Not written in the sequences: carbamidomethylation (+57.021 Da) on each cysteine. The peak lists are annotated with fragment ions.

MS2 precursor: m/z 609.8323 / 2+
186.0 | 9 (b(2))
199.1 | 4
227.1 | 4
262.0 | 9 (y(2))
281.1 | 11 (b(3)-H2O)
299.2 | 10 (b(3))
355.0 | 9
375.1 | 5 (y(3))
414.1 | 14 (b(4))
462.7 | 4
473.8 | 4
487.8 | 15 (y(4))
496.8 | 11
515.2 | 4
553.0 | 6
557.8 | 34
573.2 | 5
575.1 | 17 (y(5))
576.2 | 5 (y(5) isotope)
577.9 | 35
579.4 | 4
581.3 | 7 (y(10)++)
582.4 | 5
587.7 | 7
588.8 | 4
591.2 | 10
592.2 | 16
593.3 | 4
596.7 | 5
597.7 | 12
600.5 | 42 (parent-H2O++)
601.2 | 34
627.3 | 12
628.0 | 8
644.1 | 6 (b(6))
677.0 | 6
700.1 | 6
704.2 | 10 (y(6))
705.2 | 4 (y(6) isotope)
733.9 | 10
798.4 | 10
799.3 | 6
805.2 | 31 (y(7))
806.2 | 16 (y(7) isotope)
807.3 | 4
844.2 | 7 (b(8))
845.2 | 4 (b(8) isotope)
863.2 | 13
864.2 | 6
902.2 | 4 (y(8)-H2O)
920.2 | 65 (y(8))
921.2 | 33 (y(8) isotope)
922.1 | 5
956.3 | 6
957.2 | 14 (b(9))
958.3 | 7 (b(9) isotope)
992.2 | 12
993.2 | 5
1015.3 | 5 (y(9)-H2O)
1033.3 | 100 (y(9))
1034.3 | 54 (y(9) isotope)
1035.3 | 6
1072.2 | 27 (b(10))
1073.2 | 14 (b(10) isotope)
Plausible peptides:
* GKLDTESLLDK | 0.99
PTMs: none; Chemical formula: C52H91N13O20; Theoretical neutral mass: 1217.6503 Da; Error: -0.2 ppm; Bonds covered: 10 of 10; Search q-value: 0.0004; Source protein: NAD-dependent epimerase/dehydratase domain-containing protein (KP509_11G048000, A0A8T2TU57); Residues: 209-219; Neutral mass: 1217.650 Da; Residues the ladder does not order: none

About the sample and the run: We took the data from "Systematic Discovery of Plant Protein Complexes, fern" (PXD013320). This sample is of Ceratopteris richardii origin. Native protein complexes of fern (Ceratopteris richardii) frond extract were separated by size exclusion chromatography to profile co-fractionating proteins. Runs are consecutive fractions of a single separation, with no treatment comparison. Frozen fronds powdered, extracted in Tris/NaCl/NP40 buffer, fractionated by SEC (BioSep SEC-s4000), SP3 bead digestion with trypsin, C18 desalting, Orbitrap Fusion data-dependent CID, 75 min gradient. The protease here was trypsin. Source instrument: Orbitrap Fusion. The fragment scans are low resolution (about ±0.5 m/z).